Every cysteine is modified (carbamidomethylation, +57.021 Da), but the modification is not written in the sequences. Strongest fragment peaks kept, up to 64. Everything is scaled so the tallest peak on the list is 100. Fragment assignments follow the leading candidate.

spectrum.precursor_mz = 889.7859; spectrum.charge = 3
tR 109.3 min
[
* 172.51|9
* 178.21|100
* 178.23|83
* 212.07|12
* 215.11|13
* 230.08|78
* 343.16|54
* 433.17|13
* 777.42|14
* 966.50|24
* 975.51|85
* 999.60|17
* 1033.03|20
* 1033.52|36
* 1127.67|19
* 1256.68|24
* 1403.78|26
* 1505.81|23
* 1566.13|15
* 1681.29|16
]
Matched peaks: {"999.60": "y7", "1127.67": "y8 +Q", "1256.68": "y9 +E", "1403.78": "y10 +F", "975.51": "y15^2+", "1033.03": "y16^2+ +D", "230.08": "b2 +DN", "343.16": "b3 +I", "966.50": "y15-18^2+", "212.07": "b2-18", "433.17": "int(DPGY)"}
Sequences that fit:
* DNIFIDPGYQTFEQELNK[GG]ILR 0.90
Elemental formula: C120H183N31O38; Theoretical neutral mass: 2666.3340 Da; Precursor error: +0.7 ppm; Bond coverage: 8 of 20; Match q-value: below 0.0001; Protein: Zinc finger MYM-type protein 2 (ZMYM2, Q9UBW7); Residues: 1160-1180; Measured neutral mass: 2666.336 Da; Residues the ladder does not order: D1-N2, F4-I5, P7-T11, E15-R21

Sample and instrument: Species of origin: Homo sapiens. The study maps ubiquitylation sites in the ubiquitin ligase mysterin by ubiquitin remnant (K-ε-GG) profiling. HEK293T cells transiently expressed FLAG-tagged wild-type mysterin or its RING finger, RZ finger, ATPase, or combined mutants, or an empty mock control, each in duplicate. The protease here was trypsin. Spectra were recorded on Orbitrap Fusion Lumos using HCD fragmentation.